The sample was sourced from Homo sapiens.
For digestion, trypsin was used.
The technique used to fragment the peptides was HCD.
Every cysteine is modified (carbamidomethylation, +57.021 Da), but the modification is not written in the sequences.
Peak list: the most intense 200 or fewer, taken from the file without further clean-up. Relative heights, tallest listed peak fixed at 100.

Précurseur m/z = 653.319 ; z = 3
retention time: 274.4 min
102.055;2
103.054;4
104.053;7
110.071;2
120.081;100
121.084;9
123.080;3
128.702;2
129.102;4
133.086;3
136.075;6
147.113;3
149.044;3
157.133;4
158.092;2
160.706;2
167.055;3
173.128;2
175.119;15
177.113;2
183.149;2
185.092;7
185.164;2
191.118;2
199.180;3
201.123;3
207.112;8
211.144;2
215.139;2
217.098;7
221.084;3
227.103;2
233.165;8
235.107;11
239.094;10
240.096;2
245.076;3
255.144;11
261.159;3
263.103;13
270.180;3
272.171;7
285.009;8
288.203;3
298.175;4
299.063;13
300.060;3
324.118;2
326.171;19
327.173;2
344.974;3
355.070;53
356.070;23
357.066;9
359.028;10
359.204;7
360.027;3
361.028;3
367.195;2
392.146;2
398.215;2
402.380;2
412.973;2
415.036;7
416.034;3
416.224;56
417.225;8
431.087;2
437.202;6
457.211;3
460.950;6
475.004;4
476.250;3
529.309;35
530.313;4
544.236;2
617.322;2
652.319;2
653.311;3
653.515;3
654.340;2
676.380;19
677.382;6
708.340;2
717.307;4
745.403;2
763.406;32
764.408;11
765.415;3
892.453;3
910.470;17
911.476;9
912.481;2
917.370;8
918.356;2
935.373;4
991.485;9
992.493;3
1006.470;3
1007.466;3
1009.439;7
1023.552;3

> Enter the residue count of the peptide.
Length: 17 residues.

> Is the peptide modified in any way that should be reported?
No, none to report.

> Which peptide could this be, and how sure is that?
* FDEPLDMSLFSFIGSPR: 0.99

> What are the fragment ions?
immonium F at 120.081, y4 at 416.224, y5 at 529.309, y7 at 763.406, PLD internal at 326.171, y6 at 676.380, y8 at 910.470, y1 at 175.119, b2 at 263.103, a2 at 235.107, y2-NH3 at 255.144, y7 isotope at 764.408, y8 isotope at 911.476, immonium F isotope at 121.084, LF-CO internal at 233.165, y4 isotope at 417.225, b8-H2O at 917.370, y2 at 272.171, immonium M at 104.053, y3 at 359.204, SP internal at 185.092, y6 isotope at 677.382, y5 isotope at 530.313, b6 at 717.307, b8 at 935.373, PLDM internal at 457.211, LF internal at 261.159, SL internal at 201.123, p+++ at 653.311, y7 2nd isotope at 765.415, DE internal at 245.076, y9 at 1023.552, y8-H2O at 892.453, y4-H2O at 398.215, SL-CO internal at 173.128, y8 2nd isotope at 912.481, y7-H2O at 745.403, EP internal at 227.103, y1-NH3 at 158.092, PL internal at 211.144, b3 at 392.146, PLD internal isotope at 327.173, PL-CO internal at 183.149, immonium E at 102.055

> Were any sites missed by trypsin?
None.

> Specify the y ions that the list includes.
y1, y2, y3, y4, y5, y6, y7, y8 and y9.

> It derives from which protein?
Hyaluronidase PH-20 (SPAM1, P38567), residues 64 to 80.

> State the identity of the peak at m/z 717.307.
It is b6 at m/z 717.307: the first 6 residues (FDEPLD), charge 1+.